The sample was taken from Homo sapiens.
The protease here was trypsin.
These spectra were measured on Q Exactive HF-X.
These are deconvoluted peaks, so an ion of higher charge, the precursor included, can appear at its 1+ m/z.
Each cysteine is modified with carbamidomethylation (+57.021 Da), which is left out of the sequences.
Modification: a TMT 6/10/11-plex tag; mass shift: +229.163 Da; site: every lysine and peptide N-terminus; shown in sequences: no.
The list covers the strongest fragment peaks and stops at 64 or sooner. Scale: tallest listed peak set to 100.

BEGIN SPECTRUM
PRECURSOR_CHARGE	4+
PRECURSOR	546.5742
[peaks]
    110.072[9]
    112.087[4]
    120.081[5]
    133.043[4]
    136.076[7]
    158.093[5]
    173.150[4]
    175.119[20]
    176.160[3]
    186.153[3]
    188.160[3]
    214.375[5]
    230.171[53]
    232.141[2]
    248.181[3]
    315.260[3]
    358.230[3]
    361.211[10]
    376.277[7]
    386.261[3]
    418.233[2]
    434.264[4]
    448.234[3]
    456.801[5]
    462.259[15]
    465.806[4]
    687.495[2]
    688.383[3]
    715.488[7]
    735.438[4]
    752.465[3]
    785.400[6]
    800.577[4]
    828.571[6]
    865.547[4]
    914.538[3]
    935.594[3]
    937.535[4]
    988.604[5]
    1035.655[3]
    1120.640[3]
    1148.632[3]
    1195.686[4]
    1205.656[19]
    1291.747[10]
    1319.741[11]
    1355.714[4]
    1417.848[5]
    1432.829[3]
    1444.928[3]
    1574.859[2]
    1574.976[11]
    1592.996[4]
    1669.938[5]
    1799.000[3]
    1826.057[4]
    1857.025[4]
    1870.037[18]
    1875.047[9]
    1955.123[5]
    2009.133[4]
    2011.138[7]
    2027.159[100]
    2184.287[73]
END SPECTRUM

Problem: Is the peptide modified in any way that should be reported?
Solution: No, none to report.

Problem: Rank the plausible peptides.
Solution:
* QKICCGIIYKGR, confident

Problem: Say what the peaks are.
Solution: {"230.17": "whole tag", "175.12": "y1", "1205.66": "b6", "715.49": "b2", "136.08": "immonium Y", "828.57": "b3", "988.60": "b4", "158.09": "y1-NH3", "865.55": "y5", "735.44": "y4-NH3", "1355.71": "y9", "800.58": "a3", "1826.06": "y11", "1195.69": "y8", "112.09": "immonium R-NH3", "133.04": "immonium C(cam)", "358.23": "b1", "1120.64": "a5", "1148.63": "b5", "1035.66": "y7", "752.47": "y4", "687.50": "a2", "232.14": "y2"}